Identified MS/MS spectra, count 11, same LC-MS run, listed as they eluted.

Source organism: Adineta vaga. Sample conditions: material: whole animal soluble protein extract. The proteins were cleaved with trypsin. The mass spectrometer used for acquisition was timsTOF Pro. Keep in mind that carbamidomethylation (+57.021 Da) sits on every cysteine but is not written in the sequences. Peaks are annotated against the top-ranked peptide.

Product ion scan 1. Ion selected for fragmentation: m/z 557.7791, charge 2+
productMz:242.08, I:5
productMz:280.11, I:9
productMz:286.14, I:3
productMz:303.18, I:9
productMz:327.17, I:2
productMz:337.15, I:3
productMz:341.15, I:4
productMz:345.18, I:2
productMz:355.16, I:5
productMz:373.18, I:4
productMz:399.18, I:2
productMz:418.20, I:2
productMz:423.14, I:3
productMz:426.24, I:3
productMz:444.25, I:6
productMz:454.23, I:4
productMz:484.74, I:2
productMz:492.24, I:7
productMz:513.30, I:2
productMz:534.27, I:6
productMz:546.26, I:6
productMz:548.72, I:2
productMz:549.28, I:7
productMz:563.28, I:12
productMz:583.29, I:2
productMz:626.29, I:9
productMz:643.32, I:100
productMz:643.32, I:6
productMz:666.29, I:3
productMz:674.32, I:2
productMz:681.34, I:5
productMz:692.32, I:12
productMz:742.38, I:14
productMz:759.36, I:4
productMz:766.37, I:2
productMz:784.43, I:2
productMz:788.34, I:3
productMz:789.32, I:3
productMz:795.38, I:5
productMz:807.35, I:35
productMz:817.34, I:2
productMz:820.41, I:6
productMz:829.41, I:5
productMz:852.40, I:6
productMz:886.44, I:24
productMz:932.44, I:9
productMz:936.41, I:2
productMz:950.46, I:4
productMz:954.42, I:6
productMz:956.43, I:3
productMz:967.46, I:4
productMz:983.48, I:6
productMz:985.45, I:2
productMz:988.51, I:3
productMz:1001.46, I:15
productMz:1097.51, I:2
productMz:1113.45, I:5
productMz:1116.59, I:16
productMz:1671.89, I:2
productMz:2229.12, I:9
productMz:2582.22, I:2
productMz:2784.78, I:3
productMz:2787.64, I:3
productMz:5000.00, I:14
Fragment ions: 286.14 b3, 303.18 y2, 341.15 PQD internal, 345.18 a4, 355.16 b4-18, 373.18 b4, 418.20 y3, 454.23 b5-18, 546.26 y4, 626.29 y5-17, 643.32 y5, 742.38 y6, 886.44 y8, 1001.46 y9
Leading candidate: LDGSVPQDQR [0.99]
Chemical formula: C45H75N15O18
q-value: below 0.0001
Measured neutral mass: 1113.544 Da

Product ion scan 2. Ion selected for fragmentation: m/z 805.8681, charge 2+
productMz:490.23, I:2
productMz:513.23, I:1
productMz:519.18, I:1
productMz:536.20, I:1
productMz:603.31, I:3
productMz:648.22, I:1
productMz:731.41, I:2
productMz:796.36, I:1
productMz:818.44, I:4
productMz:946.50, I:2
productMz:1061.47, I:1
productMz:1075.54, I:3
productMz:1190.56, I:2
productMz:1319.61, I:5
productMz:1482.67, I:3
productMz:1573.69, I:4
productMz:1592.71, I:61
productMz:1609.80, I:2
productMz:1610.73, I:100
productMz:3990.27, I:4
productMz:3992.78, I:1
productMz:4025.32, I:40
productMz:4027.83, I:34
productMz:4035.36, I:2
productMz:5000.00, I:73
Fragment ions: 490.23 y4, 519.18 b4-17, 536.20 b4, 603.31 y5, 648.22 b5-17, 731.41 y6, 818.44 y7, 946.50 y8, 1075.54 y9, 1190.56 y10, 1319.61 y11, 1482.67 y12, 1610.73 precursor
Leading candidate: QYEDEQSKLEADR [0.90]
Chemical formula: C66H103N19O28
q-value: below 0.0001
Measured neutral mass: 1609.722 Da

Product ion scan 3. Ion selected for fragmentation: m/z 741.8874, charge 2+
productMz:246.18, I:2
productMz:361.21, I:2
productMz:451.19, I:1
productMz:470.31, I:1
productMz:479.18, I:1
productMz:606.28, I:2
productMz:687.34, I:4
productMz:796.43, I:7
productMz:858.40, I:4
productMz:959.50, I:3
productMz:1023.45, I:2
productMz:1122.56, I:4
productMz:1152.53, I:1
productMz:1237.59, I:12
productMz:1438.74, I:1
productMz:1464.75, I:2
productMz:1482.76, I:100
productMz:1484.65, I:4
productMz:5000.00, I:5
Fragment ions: 246.18 y2, 361.21 y3, 470.31 b4, 687.34 y5, 796.43 b7, 959.50 b8, 1122.56 b9, 1152.53 y9-17, 1237.59 b10, 1482.76 precursor
Leading candidate: TIVRPNDYYDVK [0.90]
Chemical formula: C67H103N17O21
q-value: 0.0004
Measured neutral mass: 1481.760 Da

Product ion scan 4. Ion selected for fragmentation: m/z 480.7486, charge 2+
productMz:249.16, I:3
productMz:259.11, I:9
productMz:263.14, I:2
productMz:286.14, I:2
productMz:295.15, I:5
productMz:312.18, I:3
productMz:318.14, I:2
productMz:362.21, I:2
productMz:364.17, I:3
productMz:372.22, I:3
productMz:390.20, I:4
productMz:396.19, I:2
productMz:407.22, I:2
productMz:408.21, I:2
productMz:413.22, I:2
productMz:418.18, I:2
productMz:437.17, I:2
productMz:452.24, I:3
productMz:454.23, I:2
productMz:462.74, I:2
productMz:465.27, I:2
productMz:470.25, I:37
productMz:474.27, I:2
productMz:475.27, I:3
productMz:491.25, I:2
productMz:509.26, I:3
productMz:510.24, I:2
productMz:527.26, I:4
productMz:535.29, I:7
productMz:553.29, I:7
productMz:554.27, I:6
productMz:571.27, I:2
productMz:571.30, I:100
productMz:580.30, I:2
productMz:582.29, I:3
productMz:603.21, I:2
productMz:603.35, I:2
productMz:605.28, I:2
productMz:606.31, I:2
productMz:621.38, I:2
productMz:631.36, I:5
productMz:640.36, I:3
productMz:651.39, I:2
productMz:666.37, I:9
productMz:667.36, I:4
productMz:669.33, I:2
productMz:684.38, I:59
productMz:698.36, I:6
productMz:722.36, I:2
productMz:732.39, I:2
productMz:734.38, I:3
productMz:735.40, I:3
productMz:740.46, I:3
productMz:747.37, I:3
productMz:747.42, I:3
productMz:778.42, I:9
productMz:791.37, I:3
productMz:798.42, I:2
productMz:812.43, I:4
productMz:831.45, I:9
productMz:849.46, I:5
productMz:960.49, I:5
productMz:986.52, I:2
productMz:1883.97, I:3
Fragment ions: 259.11 b2-18, 295.15 y2-17, 312.18 y2, 362.21 a3, 390.20 b3, 407.22 y7-18^2, 413.22 y3, 452.24 y4-18, 470.25 y4, 491.25 b4, 553.29 y5-18, 554.27 y5-17, 571.30 y5, 666.37 y6-18, 667.36 y6-17, 684.38 y6, 831.45 y7, 960.49 precursor
Leading candidate: (ac)-SFLTGTHR [0.99]
Chemical formula: C42H65N13O13
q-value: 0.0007
Measured neutral mass: 959.483 Da

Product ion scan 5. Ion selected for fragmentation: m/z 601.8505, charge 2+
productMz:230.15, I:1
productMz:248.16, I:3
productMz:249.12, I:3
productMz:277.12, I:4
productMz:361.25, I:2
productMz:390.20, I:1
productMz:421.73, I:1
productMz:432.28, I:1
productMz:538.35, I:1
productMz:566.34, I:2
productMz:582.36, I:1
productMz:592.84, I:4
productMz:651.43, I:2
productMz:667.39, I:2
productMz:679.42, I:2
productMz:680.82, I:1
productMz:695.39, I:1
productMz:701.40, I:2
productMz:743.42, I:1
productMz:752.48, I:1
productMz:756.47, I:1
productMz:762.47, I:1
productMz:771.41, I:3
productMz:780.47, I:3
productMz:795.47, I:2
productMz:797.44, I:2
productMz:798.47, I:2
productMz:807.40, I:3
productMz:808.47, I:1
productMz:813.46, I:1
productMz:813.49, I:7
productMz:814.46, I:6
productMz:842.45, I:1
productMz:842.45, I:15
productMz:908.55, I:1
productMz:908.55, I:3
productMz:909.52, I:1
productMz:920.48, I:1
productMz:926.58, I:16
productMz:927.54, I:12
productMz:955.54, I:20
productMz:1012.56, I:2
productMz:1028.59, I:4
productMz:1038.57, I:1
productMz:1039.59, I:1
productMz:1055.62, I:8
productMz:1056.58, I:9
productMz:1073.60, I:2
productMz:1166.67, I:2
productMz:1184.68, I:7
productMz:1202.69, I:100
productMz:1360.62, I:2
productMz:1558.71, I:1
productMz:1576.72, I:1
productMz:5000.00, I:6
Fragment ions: 230.15 y2-18, 248.16 y2, 249.12 a2, 277.12 b2, 361.25 y3, 390.20 b3, 421.73 b8^2, 432.28 y4, 582.36 y6-18, 592.84 precursor-18^2, 743.42 a7, 756.47 y7, 771.41 b7, 813.49 y8, 814.46 a8, 842.45 b8, 926.58 y9, 927.54 a9, 955.54 b9, 1028.59 a10, 1038.57 b10-18, 1055.62 y10, 1056.58 b10, 1202.69 precursor
Leading candidate: FELGRPAALTK [0.99]
Chemical formula: C55H91N15O15
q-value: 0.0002
Measured neutral mass: 1201.686 Da

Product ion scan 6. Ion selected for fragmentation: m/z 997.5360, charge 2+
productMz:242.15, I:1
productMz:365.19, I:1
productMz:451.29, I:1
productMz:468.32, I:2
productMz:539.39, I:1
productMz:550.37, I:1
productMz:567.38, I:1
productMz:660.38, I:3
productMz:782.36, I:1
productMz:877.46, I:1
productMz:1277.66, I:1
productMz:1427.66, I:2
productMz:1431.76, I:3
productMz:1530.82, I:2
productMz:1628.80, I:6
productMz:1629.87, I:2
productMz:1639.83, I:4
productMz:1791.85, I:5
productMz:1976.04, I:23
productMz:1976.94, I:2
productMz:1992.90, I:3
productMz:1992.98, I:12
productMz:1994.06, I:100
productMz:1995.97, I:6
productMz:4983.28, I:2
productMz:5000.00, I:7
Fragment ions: 242.15 b2, 365.19 y3, 451.29 b4-17, 468.32 b4, 539.39 a5, 567.38 b5, 660.38 y6, 1277.66 b11, 1427.66 y13, 1431.76 b13, 1530.82 b14, 1629.87 b15, 1639.83 y15, 1994.06 precursor
Leading candidate: QLILVGDHCQLGPVVMSK [0.90]
Chemical formula: C87H148N24O25S2
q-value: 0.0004
Measured neutral mass: 1993.057 Da

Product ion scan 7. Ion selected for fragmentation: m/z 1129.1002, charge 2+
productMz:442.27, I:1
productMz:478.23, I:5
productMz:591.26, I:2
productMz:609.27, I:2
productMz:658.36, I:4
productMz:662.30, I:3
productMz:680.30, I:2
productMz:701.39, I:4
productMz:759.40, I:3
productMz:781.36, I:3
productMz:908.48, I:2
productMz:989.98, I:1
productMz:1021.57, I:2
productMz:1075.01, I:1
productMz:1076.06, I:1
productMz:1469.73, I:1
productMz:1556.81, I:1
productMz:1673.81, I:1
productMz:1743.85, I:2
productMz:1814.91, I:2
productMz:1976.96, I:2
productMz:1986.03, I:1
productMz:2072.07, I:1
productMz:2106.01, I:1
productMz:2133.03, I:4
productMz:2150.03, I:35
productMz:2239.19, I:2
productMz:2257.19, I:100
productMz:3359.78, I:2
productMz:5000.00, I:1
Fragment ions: 442.27 b5, 701.39 y6, 908.48 b9, 1021.57 b10, 1469.73 y12-17, 1556.81 b14, 1986.03 y17, 2257.19 precursor
Leading candidate: LASVAIDTHLMIYQPENITK [0.90]
Chemical formula: C101H165N25O31S
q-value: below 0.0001
Measured neutral mass: 2256.186 Da

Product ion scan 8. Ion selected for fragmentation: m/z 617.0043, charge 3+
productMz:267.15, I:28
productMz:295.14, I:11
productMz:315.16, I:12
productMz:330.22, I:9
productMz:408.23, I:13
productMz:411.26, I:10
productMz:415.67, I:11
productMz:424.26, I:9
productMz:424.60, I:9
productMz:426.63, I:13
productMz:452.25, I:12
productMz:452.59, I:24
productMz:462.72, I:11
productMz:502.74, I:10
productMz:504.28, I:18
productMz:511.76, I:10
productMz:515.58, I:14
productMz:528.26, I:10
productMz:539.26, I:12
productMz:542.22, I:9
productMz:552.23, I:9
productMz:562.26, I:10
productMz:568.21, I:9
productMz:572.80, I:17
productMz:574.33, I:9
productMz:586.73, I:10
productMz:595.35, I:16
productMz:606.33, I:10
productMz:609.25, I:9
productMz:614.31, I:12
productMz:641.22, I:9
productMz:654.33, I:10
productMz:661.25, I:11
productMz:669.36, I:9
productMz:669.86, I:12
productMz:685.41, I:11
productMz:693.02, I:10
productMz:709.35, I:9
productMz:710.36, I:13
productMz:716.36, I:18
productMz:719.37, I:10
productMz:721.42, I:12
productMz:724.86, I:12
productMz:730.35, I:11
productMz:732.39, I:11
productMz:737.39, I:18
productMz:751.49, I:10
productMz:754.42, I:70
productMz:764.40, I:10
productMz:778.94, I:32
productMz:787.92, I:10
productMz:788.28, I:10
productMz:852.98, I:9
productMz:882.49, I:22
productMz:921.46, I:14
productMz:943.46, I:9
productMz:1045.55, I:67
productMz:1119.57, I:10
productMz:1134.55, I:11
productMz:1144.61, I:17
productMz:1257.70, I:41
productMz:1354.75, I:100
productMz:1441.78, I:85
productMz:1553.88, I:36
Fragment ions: 267.15 a2, 295.14 b2, 408.23 b3, 504.28 y4, 572.80 y9^2, 669.36 y11-17^2, 669.86 y11-17^2 13C, 737.39 y6-17, 754.42 y6, 882.49 y7, 1045.55 y8, 1144.61 y9, 1257.70 y10, 1354.75 y11, 1441.78 y12
Leading candidate: FFLSPLVYQHIDTIR [0.99]
Chemical formula: C89H133N21O22
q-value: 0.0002
Measured neutral mass: 1847.991 Da

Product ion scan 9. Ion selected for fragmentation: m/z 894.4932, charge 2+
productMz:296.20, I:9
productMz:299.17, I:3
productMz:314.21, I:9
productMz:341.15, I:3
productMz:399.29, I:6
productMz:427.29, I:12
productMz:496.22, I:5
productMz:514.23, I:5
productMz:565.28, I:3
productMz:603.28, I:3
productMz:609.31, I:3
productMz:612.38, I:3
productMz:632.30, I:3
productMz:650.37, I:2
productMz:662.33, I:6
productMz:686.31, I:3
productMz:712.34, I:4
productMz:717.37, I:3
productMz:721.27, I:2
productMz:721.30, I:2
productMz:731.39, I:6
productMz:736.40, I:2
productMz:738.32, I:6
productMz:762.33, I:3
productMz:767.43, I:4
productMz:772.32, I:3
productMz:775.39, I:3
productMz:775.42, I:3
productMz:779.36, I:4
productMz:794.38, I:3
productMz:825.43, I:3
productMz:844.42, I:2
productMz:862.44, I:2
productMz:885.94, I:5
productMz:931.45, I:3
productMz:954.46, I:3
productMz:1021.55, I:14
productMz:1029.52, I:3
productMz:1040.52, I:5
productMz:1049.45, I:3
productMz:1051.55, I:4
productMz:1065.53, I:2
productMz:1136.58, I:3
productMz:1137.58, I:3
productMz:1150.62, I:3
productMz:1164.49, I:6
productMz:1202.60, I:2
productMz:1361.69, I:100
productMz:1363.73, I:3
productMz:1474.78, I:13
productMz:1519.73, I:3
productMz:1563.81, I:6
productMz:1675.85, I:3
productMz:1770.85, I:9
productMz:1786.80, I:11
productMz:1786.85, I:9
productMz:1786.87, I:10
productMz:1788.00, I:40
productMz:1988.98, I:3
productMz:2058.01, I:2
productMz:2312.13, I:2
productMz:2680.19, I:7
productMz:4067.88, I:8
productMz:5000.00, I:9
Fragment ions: 296.20 b3-18, 314.21 b3, 341.15 PQD internal, 399.29 a4, 427.29 b4, 565.28 y5, 712.34 y6, 767.43 b7, 825.43 y7, 1021.55 y9, 1136.58 y10, 1137.58 y10 13C, 1361.69 y12, 1474.78 y13
Leading candidate: ISIIPQDPVLFTGTMR [0.90]
Chemical formula: C81H134N20O23S
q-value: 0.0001
Measured neutral mass: 1786.972 Da

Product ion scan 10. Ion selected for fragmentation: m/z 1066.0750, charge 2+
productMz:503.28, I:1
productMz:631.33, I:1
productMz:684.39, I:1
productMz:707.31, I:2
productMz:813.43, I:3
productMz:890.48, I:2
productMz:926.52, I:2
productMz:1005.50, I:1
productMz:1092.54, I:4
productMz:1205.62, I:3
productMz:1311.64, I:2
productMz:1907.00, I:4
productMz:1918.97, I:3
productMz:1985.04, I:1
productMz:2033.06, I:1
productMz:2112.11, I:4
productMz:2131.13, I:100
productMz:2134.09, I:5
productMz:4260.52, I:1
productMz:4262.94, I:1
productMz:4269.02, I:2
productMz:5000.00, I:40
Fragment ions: 503.28 y4, 684.39 b6, 813.43 b7, 890.48 y7, 926.52 b8, 1005.50 y8, 1092.54 y9, 1205.62 y10, 1918.97 y16, 2131.13 precursor
Leading candidate: VLTQLEELLSDMKQEINK [0.90]
Chemical formula: C92H159N23O32S
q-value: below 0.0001
Measured neutral mass: 2130.135 Da

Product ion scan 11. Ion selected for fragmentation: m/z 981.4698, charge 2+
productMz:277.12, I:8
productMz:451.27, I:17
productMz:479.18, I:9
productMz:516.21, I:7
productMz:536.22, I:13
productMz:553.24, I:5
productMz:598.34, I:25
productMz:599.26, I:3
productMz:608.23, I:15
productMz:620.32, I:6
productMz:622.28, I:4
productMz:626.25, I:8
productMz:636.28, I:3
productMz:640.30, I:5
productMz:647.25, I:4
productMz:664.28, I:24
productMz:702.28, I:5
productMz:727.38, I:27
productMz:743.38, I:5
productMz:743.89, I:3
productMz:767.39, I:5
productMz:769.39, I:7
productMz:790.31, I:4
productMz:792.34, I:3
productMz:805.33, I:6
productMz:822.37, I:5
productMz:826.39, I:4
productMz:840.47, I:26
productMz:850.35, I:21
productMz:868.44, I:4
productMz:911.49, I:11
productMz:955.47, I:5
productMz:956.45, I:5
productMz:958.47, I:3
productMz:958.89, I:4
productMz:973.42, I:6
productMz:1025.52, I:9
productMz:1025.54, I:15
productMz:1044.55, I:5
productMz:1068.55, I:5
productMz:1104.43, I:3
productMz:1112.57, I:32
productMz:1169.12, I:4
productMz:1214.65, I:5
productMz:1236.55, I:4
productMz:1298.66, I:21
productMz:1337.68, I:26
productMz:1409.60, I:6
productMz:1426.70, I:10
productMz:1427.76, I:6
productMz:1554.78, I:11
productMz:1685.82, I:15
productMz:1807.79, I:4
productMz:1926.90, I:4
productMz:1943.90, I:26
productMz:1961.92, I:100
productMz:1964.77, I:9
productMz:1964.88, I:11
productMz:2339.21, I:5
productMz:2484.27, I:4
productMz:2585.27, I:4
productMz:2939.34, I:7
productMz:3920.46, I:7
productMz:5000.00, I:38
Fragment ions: 277.12 b2, 536.22 b4, 636.28 a5, 647.25 b5-17, 664.28 b5, 822.37 a6, 850.35 b6, 1112.57 y9, 1298.66 y10, 1426.70 y11, 1554.78 y12, 1685.82 y13, 1961.92 precursor
Leading candidate: FEMQQWTNALEFYVR [0.90]
Chemical formula: C91H128N22O25S
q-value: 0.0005
Measured neutral mass: 1960.925 Da